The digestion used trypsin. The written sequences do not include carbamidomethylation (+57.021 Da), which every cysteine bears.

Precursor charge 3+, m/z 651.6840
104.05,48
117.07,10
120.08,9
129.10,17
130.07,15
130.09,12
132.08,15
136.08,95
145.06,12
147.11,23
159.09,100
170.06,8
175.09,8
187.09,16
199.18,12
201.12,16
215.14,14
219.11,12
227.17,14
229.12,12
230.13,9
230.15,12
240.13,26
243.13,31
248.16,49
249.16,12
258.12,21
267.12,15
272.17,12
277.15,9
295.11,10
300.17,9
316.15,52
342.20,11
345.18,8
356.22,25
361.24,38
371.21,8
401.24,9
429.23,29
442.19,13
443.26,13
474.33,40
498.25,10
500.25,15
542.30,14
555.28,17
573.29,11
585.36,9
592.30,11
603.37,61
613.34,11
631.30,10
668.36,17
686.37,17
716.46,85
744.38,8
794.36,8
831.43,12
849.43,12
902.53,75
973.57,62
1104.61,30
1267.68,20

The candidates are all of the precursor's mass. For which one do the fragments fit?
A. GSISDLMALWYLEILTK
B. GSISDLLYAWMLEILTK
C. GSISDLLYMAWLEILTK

C = GSISDLLYMAWLEILTK. b and y ions matched: 9 for A, 13 for B and 15 for C.

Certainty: 99%
Fragment matches: 159.09 (imm(W)), 136.08 (imm(Y)), 716.46 (y6+), 902.53 (y7+), 973.57 (y8+), 603.37 (y5+), 316.15 (internal ISD), 248.16 (y2+), 104.05 (imm(M)), 474.33 (y4+), 361.24 (y3+), 243.13 (internal LE), 1104.61 (y9+), 240.13 (b3-H2O+), 356.22 (internal LEI), 147.11 (y1+), 1267.68 (y10+), 129.10 (y1-H2O+), 668.36 (b7-H2O+), 555.28 (b6-H2O+), 686.37 (b7+), 201.12 (internal SI), 500.25 (internal AWLE), 267.12 (internal YM-CO), 215.14 (internal LT), 542.30 (internal WLEI), 227.17 (internal LL), 442.19 (b5-H2O+), 443.26 (y7-NH3++), 849.43 (b8+), 229.12 (internal DL), 199.18 (internal LL-CO), 272.17 (internal WL-CO), 130.09 (y1-NH3+), 230.15 (a3+), 249.16 (internal LY-CO), 831.43 (b8-H2O+), 145.06 (b2+), 573.29 (b6+), 342.20 (internal DLL), 295.11 (internal YM), 117.07 (a2+), 300.17 (internal WL), 585.36 (y5-H2O+), 277.15 (internal LY), 371.21 (internal AWL), 345.18 (b4+)